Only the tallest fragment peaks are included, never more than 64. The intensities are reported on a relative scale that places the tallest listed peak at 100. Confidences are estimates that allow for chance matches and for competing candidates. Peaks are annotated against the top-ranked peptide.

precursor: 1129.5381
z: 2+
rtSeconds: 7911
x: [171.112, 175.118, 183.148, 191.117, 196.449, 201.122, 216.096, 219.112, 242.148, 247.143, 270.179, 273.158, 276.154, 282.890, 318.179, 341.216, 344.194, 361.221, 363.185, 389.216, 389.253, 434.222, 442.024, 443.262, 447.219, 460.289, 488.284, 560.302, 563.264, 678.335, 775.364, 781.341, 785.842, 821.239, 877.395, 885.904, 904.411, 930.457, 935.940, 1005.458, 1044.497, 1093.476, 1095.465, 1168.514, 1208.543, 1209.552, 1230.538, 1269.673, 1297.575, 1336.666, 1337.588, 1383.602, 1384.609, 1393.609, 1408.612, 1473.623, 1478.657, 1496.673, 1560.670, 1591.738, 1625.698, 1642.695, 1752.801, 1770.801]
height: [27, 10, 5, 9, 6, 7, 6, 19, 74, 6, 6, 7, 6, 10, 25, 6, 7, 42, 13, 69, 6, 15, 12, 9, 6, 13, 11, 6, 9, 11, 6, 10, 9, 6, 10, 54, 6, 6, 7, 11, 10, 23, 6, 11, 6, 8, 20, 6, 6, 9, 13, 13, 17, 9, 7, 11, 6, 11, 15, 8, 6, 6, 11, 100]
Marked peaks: 276.15 = y2 +EK, 363.19 = y3 +S, 434.22 = y4 +A, 563.26 = y5 +E, 1093.48 = y10, 1230.54 = y11 +H, 1473.62 = y13 +GW, 1560.67 = y14 +S, 1770.80 = y16 +PI, 885.90 = y16 2+, 1044.50 = y19 2+ +AFV, 171.11 = b2 +AV, 242.15 = b3 +A, 389.22 = b4 +F, 488.28 = b5 +V, 904.41 = y8-NH3, 1752.80 = y16-H2O, 877.40 = y16-NH3 2+, 361.22 = a4, 460.29 = a5, 191.12 = internal-AF-CO, 201.12 = internal-IS, 219.11 = internal-AF, 247.14 = internal-FV, 318.18 = internal-VAF, 344.19 = internal-FVP, 678.34 = internal-PISGWH
Sequence: AVAFVPISGWHGDNMLEASEK - fairly high, 90%
Formula: C101H152N26O31S
Calculated mass: 2257.0838 Da
Error: -9.8 ppm
Share of listed intensity explained: 68%
Bonds covered: 12 of 20
Protein match: Elongation factor 1-alpha (LOC115578801, A0A671YTV1)
Measured neutral mass: 2257.062 Da
Residues the ladder does not order: A1-V2, P6-I7, G9-W10, G12-L16, E20-K21

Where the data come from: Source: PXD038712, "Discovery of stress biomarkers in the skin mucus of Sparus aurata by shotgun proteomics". This one is from Sparus aurata. The sample: material: skin mucus; treatment: hypoxia. The peptides come from proteins digested with trypsin. Instrument | Q Exactive.